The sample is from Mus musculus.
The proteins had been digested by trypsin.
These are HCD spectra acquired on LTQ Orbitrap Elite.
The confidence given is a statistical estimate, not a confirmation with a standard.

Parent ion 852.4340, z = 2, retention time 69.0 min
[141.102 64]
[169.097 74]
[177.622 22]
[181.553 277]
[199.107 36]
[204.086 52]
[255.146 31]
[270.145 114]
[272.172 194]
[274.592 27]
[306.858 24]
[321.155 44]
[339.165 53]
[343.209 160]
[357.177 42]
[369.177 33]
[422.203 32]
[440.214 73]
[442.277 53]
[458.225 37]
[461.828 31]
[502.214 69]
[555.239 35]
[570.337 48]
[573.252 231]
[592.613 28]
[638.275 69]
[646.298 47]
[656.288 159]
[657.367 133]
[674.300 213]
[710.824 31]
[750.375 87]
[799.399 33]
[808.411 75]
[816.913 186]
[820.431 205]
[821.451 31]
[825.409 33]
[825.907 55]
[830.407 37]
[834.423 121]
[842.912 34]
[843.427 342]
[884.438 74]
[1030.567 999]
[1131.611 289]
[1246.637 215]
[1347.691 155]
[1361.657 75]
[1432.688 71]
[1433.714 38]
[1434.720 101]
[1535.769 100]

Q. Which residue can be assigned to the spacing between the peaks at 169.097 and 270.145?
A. With a residue mass of 101.048, threonine (T) matches the gap of 101.048.

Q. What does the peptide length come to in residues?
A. It has 16 residues.

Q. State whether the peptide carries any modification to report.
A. No, there is none to report.

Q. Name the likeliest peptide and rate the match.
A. APTSTDTPIYSQVAPR (confident)

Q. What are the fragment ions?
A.
ion	m/z
a2	141.102
b2	169.097
int(PT)	199.107
y2-NH3	255.146
b3	270.145
y2	272.172
b4-H2O	339.165
y3	343.209
b4	357.177
b5-H2O	440.214
y4	442.277
b5	458.225
int(PTSTD)	502.214
b6-H2O	555.239
y5	570.337
b6	573.252
b7-H2O	656.288
y6	657.367
b7	674.300
y15 2+	816.913
y7	820.431
precursor-H2O 2+	843.427
b9	884.438
y9	1030.567
y10	1131.611
y11	1246.637
y12	1347.691
b13	1361.657
b14	1432.688
y13	1434.720
y14	1535.769

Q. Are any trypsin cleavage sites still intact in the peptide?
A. No site was missed.

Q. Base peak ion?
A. The ion y9 accounts for m/z 1030.567: the last 9 residues (PIYSQVAPR), charge 1+.